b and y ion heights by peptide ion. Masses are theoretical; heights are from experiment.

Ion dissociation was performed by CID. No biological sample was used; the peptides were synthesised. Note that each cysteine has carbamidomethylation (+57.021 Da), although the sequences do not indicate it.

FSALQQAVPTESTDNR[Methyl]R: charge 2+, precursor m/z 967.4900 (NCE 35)
306.145	3	b3
345.236	3	y2
419.229	4	b4
459.279	100	y3
545.268	84	y9^2
547.287	23	b5
574.306	3	y4
594.802	9	y10^2
675.346	17	b6
694.350	6	y12^2
746.383	48	b7
758.379	19	y13^2
762.385	34	y6
814.921	14	y14^2
845.452	74	b8
850.440	25	y15^2
880.434	5	b16^2
891.428	10	y7
893.956	9	y16^2
942.504	10	b9
992.476	2	y8
1043.552	6	b10
1089.528	48	y9
1172.595	15	b11
1188.597	14	y10
1259.634	12	y11
1360.674	23	b13
1387.692	3	y12
1475.701	26	b14
1515.751	3	y13
1589.744	1	b15
1699.872	1	y15
1759.861	28	b16

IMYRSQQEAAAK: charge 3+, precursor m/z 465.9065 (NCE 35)
218.150	3	y2
245.132	15	b2
360.224	3	y4
390.197	1	b6^2
454.226	3	b7^2
489.267	3	y5
494.762	4	y9^2
518.748	1	b8^2
576.294	100	y10^2
617.325	3	y6
641.814	80	y11^2

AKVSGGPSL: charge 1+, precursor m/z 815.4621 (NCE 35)
299.208	13	b3
316.187	41	y3
373.208	22	y4
386.240	46	b4
430.230	18	y5
443.261	34	b5
500.283	100	b6
517.262	97	y6
597.336	13	b7
616.330	73	y7
684.367	83	b8
744.425	12	y8

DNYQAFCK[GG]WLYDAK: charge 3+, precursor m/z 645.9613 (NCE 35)
218.150	6	y2
230.077	12	b2
333.177	5	y3
393.140	8	b3
398.205	4	y6^2
496.240	32	y4
519.274	23	y7^2
521.199	4	b4
571.240	10	b8^2
592.236	10	b5
599.290	29	y8^2
609.324	30	y5
664.280	6	b9^2
672.824	24	y9^2
708.342	28	y10^2
720.822	9	b10^2
739.305	6	b6
772.372	23	y11^2
795.404	27	y6
802.354	4	b11^2
853.903	100	y12^2
859.867	7	b12^2
895.386	2	b13^2
899.335	3	b7
1141.473	2	b8

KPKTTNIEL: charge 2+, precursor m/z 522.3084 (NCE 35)
226.155	10	b2
228.152	2	b4^2
261.145	6	y2
354.250	2	b3
374.229	3	y3
392.240	7	b7^2
455.298	2	b4
456.761	100	b8^2
458.261	35	y8^2
556.345	2	b5
670.388	5	b6
690.367	1	y6
783.472	38	b7
818.462	7	y7
912.515	7	b8
915.515	12	y8

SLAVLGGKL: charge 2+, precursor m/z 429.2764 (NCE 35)
132.102	13	y1
201.123	41	b2
244.166	1	y5^2
260.197	2	y2
272.160	28	b3
317.218	12	y3
329.218	6	y7^2
363.729	31	b8^2
371.229	73	b4
374.240	84	y4
385.760	3	y8^2
484.313	58	b5
487.324	77	y5
541.334	10	b6
586.392	28	y6
598.356	5	b7
657.429	100	y7
726.451	74	b8

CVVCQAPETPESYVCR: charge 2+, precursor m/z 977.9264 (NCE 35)
359.175	4	b3
434.218	5	y3
519.205	3	b4
570.753	1	y9^2
597.281	3	y4
619.280	3	y10^2
647.264	5	b5
684.313	10	y5
718.301	29	b6
798.843	8	y13^2
813.356	3	y6
815.354	2	b7
848.377	7	y14^2
897.911	2	y15^2
910.409	35	y7
944.396	7	b8
1011.456	13	y8
1045.444	14	b9
1237.552	100	y10
1271.539	2	b11
1308.589	22	y11
1436.647	5	y12
1521.635	2	b13
1596.678	9	y13
1620.703	4	b14
1695.746	2	y14
1780.734	4	b15

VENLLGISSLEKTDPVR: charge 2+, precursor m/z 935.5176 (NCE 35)
343.161	8	b3
371.240	75	y3
456.245	9	b4
479.272	1	y8^2
486.267	6	y4
566.304	1	y10^2
569.329	8	b5
587.315	12	y5
622.846	1	y11^2
626.351	6	b6
642.364	1	b12^2
651.357	4	y12^2
707.899	7	y13^2
715.410	29	y6
739.435	6	b7
764.441	8	y14^2
821.462	24	y15^2
826.467	6	b8
844.452	19	y7
885.983	4	y16^2
913.499	6	b9
957.536	12	y8
1026.583	3	b10
1044.568	32	y9
1131.600	100	y10
1155.626	6	b11
1244.684	22	y11
1283.721	5	b12
1301.706	97	y12
1384.768	7	b13
1414.790	26	y13
1499.795	94	b14
1527.874	2	y14
1695.916	4	b16

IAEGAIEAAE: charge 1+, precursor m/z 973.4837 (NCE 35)
314.171	1	b3
371.193	2	b4
419.177	1	y4
442.230	8	b5
532.261	4	y5
555.314	15	b6
660.320	3	y7
684.356	19	b7
755.393	62	b8
789.362	9	y8
826.430	100	b9
860.400	2	y9

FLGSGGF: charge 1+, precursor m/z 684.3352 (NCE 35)
223.108	7	y2
261.160	15	b2
280.129	12	y3
318.181	10	b3
367.161	19	y4
405.213	32	b4
424.183	99	y5
462.235	31	b5
519.256	100	b6
537.267	32	y6

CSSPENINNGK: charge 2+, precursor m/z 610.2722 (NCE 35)
204.134	3	y2
248.070	24	b2
273.156	2	y5^2
318.177	7	y3
335.102	30	b3
432.220	33	y4
443.225	18	y8^2
486.741	20	y9^2
530.257	2	y10^2
545.304	19	y5
561.197	12	b5
659.347	19	y6
675.240	3	b6
788.324	14	b7
885.442	100	y8
902.367	4	b8
972.474	48	y9
1016.410	4	b9
1059.506	1	y10
1073.432	3	b10

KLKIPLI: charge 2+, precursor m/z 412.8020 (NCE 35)
132.102	8	y1
242.186	5	b2
245.186	5	y2
290.713	3	b5^2
342.239	28	y3
347.255	100	b6^2
348.755	5	y6^2
370.281	8	b3
455.323	6	y4
483.365	17	b4
580.418	4	b5
583.418	13	y5
693.502	17	b6
696.502	32	y6

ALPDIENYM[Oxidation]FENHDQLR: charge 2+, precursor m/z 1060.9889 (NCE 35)
397.208	1	b4
416.262	6	y3
531.289	9	y4
639.335	2	b6
668.347	7	y5
741.825	7	y11^2
753.378	3	b7
782.390	16	y6
853.362	1	b14^2
862.888	15	y13^2
911.433	6	y7
916.441	5	b8
920.402	1	y14^2
968.928	100	y15^2
1025.470	4	y16^2
1205.537	14	y9
1210.545	1	b10
1339.588	4	b11
1368.600	6	y10
1453.630	1	b12
1482.643	12	y11
1590.689	4	b13
1611.686	6	y12
1705.716	7	b14
1833.775	1	b15
1946.859	4	b16

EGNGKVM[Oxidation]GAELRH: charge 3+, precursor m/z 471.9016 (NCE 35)
156.077	30	y1
213.135	10	y3^2
312.178	10	y2
341.685	30	y6^2
358.136	30	b4
415.203	30	y7^2
425.262	50	y3
464.737	20	y8^2
486.231	10	b5
528.785	20	y9^2
554.305	100	y4
557.295	60	y10^2
614.317	20	y11^2
629.814	40	b12^2
642.828	20	y12^2
682.363	30	y6